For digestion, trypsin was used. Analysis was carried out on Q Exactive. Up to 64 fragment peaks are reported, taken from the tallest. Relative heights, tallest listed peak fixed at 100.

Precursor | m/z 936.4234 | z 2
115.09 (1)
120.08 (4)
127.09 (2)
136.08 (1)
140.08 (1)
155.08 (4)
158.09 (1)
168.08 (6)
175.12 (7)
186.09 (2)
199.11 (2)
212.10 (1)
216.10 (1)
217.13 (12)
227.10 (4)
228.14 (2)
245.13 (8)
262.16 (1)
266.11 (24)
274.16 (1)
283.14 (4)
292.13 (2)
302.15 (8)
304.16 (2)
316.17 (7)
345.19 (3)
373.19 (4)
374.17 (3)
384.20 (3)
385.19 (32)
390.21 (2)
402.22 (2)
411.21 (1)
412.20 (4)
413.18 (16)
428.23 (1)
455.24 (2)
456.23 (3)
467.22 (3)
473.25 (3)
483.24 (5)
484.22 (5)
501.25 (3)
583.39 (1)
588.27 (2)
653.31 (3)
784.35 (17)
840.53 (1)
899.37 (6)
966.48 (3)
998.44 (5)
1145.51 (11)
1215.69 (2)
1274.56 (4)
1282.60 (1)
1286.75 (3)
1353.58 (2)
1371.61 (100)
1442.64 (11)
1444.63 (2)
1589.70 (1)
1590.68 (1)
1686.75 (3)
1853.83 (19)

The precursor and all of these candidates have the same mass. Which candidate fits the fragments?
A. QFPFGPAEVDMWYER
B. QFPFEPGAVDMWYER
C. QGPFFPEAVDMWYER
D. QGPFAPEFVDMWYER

QGPFAPEFVDMWYER (D).

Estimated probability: 99%
Annotated peaks: [(120.08, "Imm-F"), (127.09, "int GP-CO"), (136.08, "Imm-Y"), (155.08, "int GP"), (158.09, "a_2"), (168.08, "b_2-H2O"), (175.12, "y_1"), (186.09, "b_2"), (199.11, "int PE-CO"), (217.13, "int PF-CO"), (227.10, "int PE"), (245.13, "int PF"), (266.11, "b_3-NH3"), (283.14, "b_3"), (302.15, "int GPF"), (304.16, "y_2"), (316.17, "int PFA"), (373.19, "int GPFA"), (374.17, "int PEF"), (412.20, "b_4-H2O"), (413.18, "b_4-NH3"), (467.22, "y_3"), (473.25, "a_5"), (483.24, "b_5-H2O"), (484.22, "b_5-NH3"), (501.25, "b_5"), (588.27, "int PEFVD"), (653.31, "y_4"), (784.35, "y_5"), (899.37, "y_6"), (998.44, "y_7"), (1145.51, "y_8"), (1274.56, "y_9"), (1371.61, "y_10"), (1442.64, "y_11"), (1686.75, "y_13")]